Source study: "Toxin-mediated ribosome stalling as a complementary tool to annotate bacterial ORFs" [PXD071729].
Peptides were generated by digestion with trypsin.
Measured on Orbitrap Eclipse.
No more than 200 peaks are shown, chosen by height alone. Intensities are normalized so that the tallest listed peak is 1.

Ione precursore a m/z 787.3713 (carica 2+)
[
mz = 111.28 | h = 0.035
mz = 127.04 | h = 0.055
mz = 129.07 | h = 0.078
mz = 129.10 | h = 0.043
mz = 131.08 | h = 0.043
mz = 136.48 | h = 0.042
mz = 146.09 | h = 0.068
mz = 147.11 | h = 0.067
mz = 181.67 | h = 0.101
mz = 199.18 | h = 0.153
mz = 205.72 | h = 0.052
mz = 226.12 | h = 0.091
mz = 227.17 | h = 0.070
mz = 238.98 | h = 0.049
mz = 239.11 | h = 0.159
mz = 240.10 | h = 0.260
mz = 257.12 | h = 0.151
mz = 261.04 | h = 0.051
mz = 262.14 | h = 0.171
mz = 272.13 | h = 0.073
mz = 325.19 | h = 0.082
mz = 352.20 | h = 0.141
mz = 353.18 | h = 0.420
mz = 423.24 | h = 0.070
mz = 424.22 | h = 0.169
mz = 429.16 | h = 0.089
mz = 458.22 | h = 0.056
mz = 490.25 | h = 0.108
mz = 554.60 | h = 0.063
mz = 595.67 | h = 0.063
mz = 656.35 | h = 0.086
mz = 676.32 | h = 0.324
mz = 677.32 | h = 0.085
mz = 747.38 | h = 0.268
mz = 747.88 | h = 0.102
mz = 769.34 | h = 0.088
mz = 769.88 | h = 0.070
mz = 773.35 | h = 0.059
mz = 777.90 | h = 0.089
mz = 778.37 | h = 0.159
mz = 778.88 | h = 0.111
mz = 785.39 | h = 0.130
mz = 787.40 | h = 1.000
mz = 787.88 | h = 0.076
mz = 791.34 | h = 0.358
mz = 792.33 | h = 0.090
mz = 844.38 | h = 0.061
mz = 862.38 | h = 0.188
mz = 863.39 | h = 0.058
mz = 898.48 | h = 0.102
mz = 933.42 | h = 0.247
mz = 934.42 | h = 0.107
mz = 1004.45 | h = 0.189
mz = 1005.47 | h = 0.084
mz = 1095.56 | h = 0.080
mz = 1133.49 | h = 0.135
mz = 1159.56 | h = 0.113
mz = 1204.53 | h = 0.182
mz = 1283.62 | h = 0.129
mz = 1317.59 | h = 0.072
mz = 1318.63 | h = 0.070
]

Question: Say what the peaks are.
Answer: b3-NH3 = 353.18, y7 = 791.34, y6 = 676.32, b2-NH3 = 240.10, y9 = 933.42, y10 = 1004.45, y8 = 862.38, y12 = 1204.53, y2 = 262.14, b4-NH3 = 424.22, p-H2O 2+ = 778.37, b2-H2O = 239.11, b2 = 257.12, b3-H2O = 352.20, y11 = 1133.49, p-H2O 2+ 13C = 778.88, y4 = 490.25, y9 13C = 934.42, y6 13C = 677.32, int(AEA) = 272.13, b4-H2O = 423.24, y1 = 147.11, y8 13C = 863.39, y1-H2O = 129.10

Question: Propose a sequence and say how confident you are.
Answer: QQLAEAAAN[+0.9840]GEDIDK (confidence 99%)

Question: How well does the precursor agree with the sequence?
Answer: m/z calculated: 787.3706. Resulting error: +0.8 ppm.